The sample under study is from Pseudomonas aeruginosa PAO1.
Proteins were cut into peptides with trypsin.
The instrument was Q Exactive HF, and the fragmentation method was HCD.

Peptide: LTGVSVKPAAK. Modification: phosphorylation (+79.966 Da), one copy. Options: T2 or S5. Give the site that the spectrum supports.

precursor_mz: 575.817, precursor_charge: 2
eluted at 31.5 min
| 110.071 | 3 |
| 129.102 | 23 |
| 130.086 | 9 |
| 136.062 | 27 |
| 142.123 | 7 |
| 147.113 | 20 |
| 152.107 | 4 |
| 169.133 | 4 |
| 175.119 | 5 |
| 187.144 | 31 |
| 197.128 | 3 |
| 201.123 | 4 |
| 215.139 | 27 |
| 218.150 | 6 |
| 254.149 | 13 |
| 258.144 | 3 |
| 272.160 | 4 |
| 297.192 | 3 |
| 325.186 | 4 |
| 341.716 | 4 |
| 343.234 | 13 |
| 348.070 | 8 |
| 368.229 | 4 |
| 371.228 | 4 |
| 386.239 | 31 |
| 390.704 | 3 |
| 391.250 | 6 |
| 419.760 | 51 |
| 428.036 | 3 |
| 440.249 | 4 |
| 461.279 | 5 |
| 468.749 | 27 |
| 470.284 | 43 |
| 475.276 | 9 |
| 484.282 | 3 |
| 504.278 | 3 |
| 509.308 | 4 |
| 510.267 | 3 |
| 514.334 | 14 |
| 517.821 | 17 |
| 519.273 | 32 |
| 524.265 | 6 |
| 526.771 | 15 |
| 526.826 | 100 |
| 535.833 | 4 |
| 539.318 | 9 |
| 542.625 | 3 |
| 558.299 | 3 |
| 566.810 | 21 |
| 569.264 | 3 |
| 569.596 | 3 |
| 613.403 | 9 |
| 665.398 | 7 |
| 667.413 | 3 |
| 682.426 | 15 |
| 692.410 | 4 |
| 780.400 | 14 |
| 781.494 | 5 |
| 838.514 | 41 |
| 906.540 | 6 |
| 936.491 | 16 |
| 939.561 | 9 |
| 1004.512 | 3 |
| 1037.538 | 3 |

S5 is the site: LTGVS[Phospho]VKPAAK. S5, not T2, is consistent with b2 at 215.139, y9++ at 468.749 and y9 at 936.491.

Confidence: near certain
Identified fragments: 526.826 p-H3PO4++; 419.760 y9-H3PO4++; 470.284 y10-H3PO4++; 838.514 y9-H3PO4; 519.273 y10++; 386.239 y4; 187.144 a2; 215.139 b2; 468.749 y9++; 129.102 y1-H2O; 566.810 p-H2O++; 147.113 y1; 936.491 y9; 682.426 y7-H3PO4; 780.400 y7; 514.334 y5; 343.234 a4; 254.149 b3-H2O; 939.561 y10-H3PO4; 130.086 y1-NH3; 539.318 b6-H3PO4; 613.403 y6; 391.250 y8-H3PO4++; 218.150 y2; 906.540 b10-H3PO4; 781.494 y8-H3PO4; 371.228 b4; 368.229 y4-H2O; 440.249 b5-H3PO4; 341.716 y7-H3PO4++; 272.160 b3; 201.123 y2-NH3; 197.128 b2-H2O; 390.704 y7++; 1004.512 b10; 258.144 internal TGV; 510.267 y10-H2O++; 667.413 b7-H3PO4; 297.192 internal KPA; 1037.538 y10